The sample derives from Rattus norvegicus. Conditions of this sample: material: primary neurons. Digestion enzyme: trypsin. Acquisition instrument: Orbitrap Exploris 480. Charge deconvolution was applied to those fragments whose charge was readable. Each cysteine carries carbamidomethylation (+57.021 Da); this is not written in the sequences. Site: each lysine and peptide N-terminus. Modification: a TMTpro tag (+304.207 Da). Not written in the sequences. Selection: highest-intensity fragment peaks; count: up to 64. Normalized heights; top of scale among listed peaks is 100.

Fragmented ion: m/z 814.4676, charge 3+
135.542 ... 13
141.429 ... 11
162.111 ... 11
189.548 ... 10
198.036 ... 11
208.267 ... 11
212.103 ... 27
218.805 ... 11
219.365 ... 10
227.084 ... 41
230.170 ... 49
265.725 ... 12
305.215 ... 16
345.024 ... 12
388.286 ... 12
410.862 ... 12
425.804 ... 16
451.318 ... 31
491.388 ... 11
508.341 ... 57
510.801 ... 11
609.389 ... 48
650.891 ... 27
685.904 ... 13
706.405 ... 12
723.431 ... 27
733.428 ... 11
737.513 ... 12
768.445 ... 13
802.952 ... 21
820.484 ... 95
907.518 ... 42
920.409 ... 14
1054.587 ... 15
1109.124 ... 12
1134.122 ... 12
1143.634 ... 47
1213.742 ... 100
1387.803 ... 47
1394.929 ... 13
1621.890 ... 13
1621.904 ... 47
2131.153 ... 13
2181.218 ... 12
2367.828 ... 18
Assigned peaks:
  451.318 y1
  508.341 y2
  609.389 y3
  723.431 y4
  820.484 y5
  907.518 y6
  1054.587 y7
  737.513 b1
  425.804 b2^2
  1213.742 b5
  650.891 b6^2
  1387.803 b7
  1621.904 b9
  706.405 y4-NH3
  212.103 internal PN
  305.215 cleaved tag
ID: KLTFDSSFSPNTGK
Probability correct: 99%
Intensity explained: 57% | Bonds covered: 11 of 13 | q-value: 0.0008 | Species: Rattus norvegicus | Neutral mass: 2440.381 Da | Order not fixed by the main ion series: T3-D5